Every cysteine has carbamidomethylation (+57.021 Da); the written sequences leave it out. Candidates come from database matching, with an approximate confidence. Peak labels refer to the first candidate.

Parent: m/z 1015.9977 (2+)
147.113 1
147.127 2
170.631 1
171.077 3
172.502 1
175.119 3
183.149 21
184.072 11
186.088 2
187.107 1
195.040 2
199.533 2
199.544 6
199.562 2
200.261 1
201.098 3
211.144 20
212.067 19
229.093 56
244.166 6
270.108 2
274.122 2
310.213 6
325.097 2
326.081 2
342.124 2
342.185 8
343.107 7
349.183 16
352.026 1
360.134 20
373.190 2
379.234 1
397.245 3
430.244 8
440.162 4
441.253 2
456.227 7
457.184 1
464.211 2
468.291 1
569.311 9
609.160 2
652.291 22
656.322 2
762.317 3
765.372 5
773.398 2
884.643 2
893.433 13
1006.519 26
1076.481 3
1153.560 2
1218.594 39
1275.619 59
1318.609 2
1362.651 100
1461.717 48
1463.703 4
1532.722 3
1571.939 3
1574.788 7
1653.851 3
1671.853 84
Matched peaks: 175.119 y1 +R; 349.183 y3 +SS; 464.211 y4 +D; 652.291 y6 +ST; 765.372 y7 +I; 893.433 y8 +Q; 1006.519 y9 +I; 1218.594 y11 +PD; 1275.619 y12 +G; 1362.651 y13 +S; 1461.717 y14 +V; 1574.788 y15 +I; 1671.853 y16 +P; 229.093 b2 +NN; 360.134 b3 +M; 457.184 b4 +P; 1653.851 y16-H2O; 212.067 b2-NH3; 342.124 b3-H2O; 343.107 b3-NH3; 440.162 b4-NH3; 201.098 a2; 183.149 int PI-CO; 187.107 int VS; 211.144 int PI; 270.108 int GPD; 310.213 int PIV; 342.185 int MPI; 397.245 int PIVS; 441.253 int MPIV; 456.227 int NMPI
Rank 1: NNMPIVSGPDIQISTDSSR
Confidence in the match: confident, 99%
Mods: none
Chemical formula: C83H139N25O32S
Calculated mass: 2029.9739 Da
Mass error: +3.4 ppm
Bond coverage: 14 of 18
From protein: Hemicentin-1 (A0A5K4FDL1)
Residues: 2178-2196
Observed mass: 2029.981 Da
Residues the ladder does not order: P9-D10, S14-T15

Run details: The specimen is from Schistosoma mansoni. The sample: material: esophageal fragment; time: adult, 45 days after mouse infection. Digestion protease: trypsin.